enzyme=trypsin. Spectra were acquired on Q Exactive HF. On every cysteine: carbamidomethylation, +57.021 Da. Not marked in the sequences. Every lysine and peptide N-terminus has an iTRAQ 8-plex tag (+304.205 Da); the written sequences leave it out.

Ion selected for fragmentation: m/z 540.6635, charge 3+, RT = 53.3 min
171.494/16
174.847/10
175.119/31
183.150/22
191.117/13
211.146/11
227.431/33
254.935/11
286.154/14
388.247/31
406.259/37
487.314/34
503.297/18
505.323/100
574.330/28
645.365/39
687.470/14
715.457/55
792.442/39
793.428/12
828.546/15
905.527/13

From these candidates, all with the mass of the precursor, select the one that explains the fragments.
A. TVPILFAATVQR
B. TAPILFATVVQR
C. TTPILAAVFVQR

Pick A, TVPILFAATVQR.

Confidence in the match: high, 99%
Labelled peaks: 175.119 (y1), 503.297 (y4), 574.330 (y5), 645.365 (y6), 792.442 (y7), 905.527 (y8), 406.259 (b1), 505.323 (b2), 715.457 (b4), 828.546 (b5), 286.154 (y2-NH3), 487.314 (b2-H2O), 687.470 (a4), 183.150 (int(PI-CO)), 211.146 (int(PI))